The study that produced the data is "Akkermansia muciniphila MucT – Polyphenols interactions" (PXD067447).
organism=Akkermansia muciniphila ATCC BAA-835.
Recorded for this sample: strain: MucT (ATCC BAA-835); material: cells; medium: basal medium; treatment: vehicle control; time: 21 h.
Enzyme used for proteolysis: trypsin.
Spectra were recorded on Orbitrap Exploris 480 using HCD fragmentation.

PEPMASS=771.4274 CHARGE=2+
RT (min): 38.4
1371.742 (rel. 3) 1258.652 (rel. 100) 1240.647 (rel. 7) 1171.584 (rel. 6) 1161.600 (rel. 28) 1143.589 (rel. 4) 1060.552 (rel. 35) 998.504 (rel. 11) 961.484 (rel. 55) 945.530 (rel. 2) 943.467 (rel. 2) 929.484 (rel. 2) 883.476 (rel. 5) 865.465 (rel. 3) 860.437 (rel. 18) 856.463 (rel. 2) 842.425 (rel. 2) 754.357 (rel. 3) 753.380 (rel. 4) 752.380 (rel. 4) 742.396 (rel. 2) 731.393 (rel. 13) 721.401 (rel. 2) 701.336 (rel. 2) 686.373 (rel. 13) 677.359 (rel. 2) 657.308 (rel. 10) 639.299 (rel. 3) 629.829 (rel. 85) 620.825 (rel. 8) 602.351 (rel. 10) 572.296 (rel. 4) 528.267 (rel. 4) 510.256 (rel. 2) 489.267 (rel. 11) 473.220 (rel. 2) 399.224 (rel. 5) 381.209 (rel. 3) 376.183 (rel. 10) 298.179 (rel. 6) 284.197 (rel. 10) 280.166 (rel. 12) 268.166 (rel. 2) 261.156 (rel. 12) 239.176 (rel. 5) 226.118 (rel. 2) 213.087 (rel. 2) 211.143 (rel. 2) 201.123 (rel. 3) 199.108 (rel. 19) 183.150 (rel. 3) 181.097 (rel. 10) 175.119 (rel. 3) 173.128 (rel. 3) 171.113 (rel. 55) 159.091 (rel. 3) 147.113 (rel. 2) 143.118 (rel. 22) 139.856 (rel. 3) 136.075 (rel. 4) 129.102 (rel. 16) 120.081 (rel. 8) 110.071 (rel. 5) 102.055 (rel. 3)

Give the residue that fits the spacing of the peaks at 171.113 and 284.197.
The gap is 113.084, which matches leucine or isoleucine (L/I), residue mass 113.084.

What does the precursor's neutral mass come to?
1540.840 Da, the result of (m/z minus 1.00728) times 2.

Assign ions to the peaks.
y12	1258.652
y12 2+	629.829
b2	171.113
y9	961.484
y10	1060.552
y11	1161.600
a2	143.118
PT internal	199.108
y8	860.437
y1-H2O	129.102
y13 2+	686.373
y7	731.393
y3	261.156
PTV-H2O internal	280.166
y5	489.267
PTVTEE internal	657.308
y6	602.351
PT-H2O internal	181.097
y4	376.183
b3	284.197
y12-H2O 2+	620.825
y12-H2O	1240.647
PTV internal	298.179
PTVT internal	399.224
y11-H2O 2+	572.296
PTVTE internal	528.267
y11-H2O	1143.589
y13	1371.742
TV internal	201.123
IP-CO internal	183.150
TV-CO internal	173.128
Imm-E	102.055
y1	147.113
IP internal	211.143
y8-H2O	842.425
y9-H2O	943.467

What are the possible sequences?
AVIPTVTEEILDGGK
Probability: 0.99
Next best: -

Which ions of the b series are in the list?
b2 and b3.